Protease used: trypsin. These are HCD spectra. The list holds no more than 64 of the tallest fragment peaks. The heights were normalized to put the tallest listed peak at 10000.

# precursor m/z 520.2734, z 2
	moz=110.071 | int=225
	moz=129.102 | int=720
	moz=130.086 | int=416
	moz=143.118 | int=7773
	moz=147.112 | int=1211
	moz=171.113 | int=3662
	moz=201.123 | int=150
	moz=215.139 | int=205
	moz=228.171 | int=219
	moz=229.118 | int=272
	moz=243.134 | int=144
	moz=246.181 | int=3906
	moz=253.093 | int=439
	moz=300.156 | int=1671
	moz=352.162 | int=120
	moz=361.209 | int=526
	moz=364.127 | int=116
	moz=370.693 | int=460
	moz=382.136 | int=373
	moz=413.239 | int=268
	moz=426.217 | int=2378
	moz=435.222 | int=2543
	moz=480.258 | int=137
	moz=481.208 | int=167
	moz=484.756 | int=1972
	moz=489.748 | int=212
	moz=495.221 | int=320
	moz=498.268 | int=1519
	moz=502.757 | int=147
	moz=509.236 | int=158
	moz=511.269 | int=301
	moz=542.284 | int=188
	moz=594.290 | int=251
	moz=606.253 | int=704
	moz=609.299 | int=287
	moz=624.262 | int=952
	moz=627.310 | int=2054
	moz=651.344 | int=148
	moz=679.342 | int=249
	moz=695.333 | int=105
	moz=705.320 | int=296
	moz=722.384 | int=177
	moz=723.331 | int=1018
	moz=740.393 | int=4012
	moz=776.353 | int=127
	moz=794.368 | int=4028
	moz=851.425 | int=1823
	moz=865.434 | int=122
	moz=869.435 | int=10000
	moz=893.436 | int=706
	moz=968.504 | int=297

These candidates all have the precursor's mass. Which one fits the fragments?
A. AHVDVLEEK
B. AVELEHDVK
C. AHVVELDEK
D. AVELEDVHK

The answer is B, AVELEHDVK.

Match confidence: high, 99%
Annotated peaks: 147.11: y1, 246.18: y2, 361.21: y3, 498.27: y4, 627.31: y5, 740.39: y6, 869.44: y7, 435.22: y7(2+), 968.50: y8, 484.76: y8(2+), 171.11: b2, 300.16: b3, 413.24: b4, 542.28: b5, 679.34: b6, 794.37: b7, 893.44: b8, 129.10: y1-H2O, 130.09: y1-NH3, 228.17: y2-H2O, 480.26: y4-H2O, 609.30: y5-H2O, 722.38: y6-H2O, 851.43: y7-H2O, 426.22: y7-H2O(2+), 776.35: b7-H2O, 143.12: a2, 651.34: a6, 511.27: precursor-H2O(2+), 201.12: int. VE-CO, 215.14: int. EL-CO, 229.12: int. VE, 243.13: int. EL, 253.09: int. HD, 352.16: int. HDV, 364.13: int. EHD-H2O, 382.14: int. EHD, 481.21: int. EHDV, 495.22: int. LEHD, 509.24: int. ELEH, 110.07: imm H